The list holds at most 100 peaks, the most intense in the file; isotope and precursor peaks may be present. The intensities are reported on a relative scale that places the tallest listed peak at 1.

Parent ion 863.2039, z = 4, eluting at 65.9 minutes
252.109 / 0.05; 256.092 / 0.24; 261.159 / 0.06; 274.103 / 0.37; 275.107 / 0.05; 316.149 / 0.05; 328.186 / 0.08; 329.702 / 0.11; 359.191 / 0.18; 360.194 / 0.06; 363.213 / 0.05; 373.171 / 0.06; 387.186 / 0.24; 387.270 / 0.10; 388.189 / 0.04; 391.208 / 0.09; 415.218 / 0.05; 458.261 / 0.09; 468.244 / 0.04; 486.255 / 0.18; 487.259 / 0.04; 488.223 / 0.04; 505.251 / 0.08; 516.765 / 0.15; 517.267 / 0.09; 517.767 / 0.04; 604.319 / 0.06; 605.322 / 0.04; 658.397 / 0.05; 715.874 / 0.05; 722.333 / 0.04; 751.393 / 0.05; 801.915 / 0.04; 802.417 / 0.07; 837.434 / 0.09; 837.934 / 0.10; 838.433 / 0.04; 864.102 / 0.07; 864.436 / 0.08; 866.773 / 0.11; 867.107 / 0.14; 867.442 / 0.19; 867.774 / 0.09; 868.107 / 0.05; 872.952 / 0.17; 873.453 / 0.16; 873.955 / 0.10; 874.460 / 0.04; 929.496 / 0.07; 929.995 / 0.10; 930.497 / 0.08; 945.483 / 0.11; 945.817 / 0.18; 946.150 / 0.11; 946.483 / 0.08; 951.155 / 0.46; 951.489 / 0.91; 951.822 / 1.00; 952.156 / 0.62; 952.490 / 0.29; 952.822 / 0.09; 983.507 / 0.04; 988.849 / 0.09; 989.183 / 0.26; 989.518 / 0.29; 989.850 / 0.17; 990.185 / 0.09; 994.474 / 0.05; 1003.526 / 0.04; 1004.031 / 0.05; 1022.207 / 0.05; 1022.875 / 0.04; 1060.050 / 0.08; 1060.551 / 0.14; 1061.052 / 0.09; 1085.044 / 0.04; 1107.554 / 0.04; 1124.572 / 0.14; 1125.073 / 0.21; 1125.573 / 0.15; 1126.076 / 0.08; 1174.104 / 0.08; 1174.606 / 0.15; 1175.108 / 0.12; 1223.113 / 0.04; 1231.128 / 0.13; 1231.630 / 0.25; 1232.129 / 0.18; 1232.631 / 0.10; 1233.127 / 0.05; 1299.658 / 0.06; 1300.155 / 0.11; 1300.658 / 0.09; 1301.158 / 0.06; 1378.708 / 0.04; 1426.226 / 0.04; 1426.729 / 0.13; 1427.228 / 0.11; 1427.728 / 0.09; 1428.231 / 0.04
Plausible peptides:
1. ASDIVIPGVHNVENFLAATAAVIDC[Carbamidomethyl]VDRDVIR | near certain
Theoretical neutral mass: 3448.7773 Da
Mass error: +2.7 ppm
Backbone bonds with an ion: 18 of 31
Organism: Acetivibrio thermocellus
Neutral mass: 3448.786 Da
Order taken from the database: A1-D3, P7-V9, N14-F15, A21-D24, C25-D27, R28-D29, V30-R32
Fragment matches:
ion	m/z
int(HN)	252.109
b3-H2O	256.092
int(FL)	261.159
b3	274.103
b3 isotope	275.107
int(SDI)	316.149
int(DIV)	328.186
y5++	329.702
a4	359.191
a4 isotope	360.194
b4	387.186
y3	387.270
b4 isotope	388.189
int(PGVH)	391.208
int(SDIV)	415.218
a5	458.261
b5-H2O	468.244
b5	486.255
b5 isotope	487.259
int(PGVHN)	505.251
y8++	516.765
y8++ isotope	517.267
y8++ 2nd isotope	517.767
int(PGVHNV)	604.319
int(PGVHNV) isotope	605.322
y5	658.397
y12++	715.874
y13++	751.393
y14++	801.915
y14++ isotope	802.417
y15++	837.434
y15++ isotope	837.934
y15++ 2nd isotope	838.433
y23+++	866.773
y23+++ isotope	867.107
y23+++ 2nd isotope	867.442
y23+++ 3rd isotope	867.774
y16++	872.952
y16++ isotope	873.453
y16++ 2nd isotope	873.955
y16++ 3rd isotope	874.460
y17++	929.496
y17++ isotope	929.995
y17++ 2nd isotope	930.497
y26+++	951.155
y26+++ isotope	951.489
y26+++ 2nd isotope	951.822
y26+++ 3rd isotope	952.156
y27+++	988.849
y27+++ isotope	989.183
y27+++ 2nd isotope	989.518
y27+++ 3rd isotope	989.850
y19++	1060.050
y19++ isotope	1060.551
y19++ 2nd isotope	1061.052
y20++	1124.572
y20++ isotope	1125.073
y20++ 2nd isotope	1125.573
y20++ 3rd isotope	1126.076
y21++	1174.104
y21++ isotope	1174.606
y21++ 2nd isotope	1175.108
y22++	1231.128
y22++ isotope	1231.630
y22++ 2nd isotope	1232.129
y22++ 3rd isotope	1232.631
y23++	1299.658
y23++ isotope	1300.155
y23++ 2nd isotope	1300.658
y23++ 3rd isotope	1301.158
y26++	1426.226
y26++ isotope	1426.729
y26++ 2nd isotope	1427.228
y26++ 3rd isotope	1427.728

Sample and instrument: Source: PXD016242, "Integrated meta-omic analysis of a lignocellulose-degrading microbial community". Sample details: organism: SEM1b microbial consortium (Ruminiclostridium thermocellum, Coprothermobacter proteolyticus, Methanothermobacter thermautotrophicus and others); material: cells from culture; medium: spruce cellulose medium; time: 18 h. The proteins were cleaved with trypsin. Which instrument and fragmentation? Q Exactive and HCD.